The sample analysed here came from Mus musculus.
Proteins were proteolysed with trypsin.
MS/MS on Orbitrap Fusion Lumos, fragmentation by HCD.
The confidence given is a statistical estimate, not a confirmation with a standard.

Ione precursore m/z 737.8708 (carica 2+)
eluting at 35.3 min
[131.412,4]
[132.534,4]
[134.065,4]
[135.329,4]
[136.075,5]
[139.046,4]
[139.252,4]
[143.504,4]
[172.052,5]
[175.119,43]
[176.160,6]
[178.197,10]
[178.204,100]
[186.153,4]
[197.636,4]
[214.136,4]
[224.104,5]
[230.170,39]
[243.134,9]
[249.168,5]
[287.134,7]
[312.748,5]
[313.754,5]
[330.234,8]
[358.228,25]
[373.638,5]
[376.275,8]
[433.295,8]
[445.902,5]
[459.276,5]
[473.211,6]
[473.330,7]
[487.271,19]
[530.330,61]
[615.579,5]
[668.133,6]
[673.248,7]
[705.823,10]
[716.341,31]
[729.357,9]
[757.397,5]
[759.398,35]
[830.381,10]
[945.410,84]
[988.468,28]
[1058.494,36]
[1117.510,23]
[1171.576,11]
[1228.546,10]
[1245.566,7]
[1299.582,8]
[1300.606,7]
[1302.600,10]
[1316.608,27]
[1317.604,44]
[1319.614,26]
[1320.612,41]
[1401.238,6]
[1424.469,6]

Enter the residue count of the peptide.
11 residues.

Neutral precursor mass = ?
It comes to 1473.727 Da, via (m/z − 1.00728) × 2.

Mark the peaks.
175.119	y1
230.170	cleaved tag
243.134	internal IE
287.134	y2-NH3
330.234	a1
358.228	b1
459.276	a2
487.271	b2
530.330	y4
716.341	b5
729.357	precursor-NH3++
759.398	y6
830.381	b6
945.410	b7
988.468	y9
1058.494	b8
1117.510	y10
1171.576	b9

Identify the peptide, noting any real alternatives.
(tmt)-QEGGDNDLIER
Probability correct: 0.99

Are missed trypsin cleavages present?
There are none.